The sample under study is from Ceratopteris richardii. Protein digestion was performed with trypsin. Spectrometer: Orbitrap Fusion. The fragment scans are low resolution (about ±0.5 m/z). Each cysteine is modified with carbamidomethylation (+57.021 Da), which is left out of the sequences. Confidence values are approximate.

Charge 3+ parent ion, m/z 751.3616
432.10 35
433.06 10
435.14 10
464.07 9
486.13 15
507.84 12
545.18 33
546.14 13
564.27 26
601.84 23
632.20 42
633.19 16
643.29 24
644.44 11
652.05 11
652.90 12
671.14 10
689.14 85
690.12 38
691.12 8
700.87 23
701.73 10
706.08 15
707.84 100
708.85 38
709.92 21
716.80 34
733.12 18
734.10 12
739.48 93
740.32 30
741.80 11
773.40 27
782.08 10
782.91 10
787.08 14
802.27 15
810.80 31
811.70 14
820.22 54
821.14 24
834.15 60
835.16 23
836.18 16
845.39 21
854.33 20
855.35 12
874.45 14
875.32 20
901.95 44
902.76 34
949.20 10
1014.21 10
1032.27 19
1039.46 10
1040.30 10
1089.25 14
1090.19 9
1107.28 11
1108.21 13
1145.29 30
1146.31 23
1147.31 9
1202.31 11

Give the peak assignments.
432.10 y3 | 545.18 y4 | 632.20 y5 | 689.14 y6 | 820.22 y7 | 949.20 y8 | 1107.28 y10 | 486.13 b5 | 706.08 b7 | 834.15 b8 | 716.80 b14 2+ | 810.80 b16 2+ | 854.33 b17 2+ | 1039.46 b20 2+ | 564.27 b11-H2O 2+ | 643.29 b13-H2O 2+ | 707.84 b14-H2O 2+ | 845.39 b17-H2O 2+ | 901.95 b18-H2O 2+ | 601.84 b12 2+ or y11-H2O 2+ | 1032.27 b10 or y9-H2O | 433.06 y3 iso1 | 546.14 y4 iso1 | 633.19 y5 iso1 | 690.12 y6 iso1 | 821.14 y7 iso1 | 835.16 b8 iso1

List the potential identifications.
MPSAVGYQPTLGTEMGSLQER, 99%

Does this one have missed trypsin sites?
No missed sites.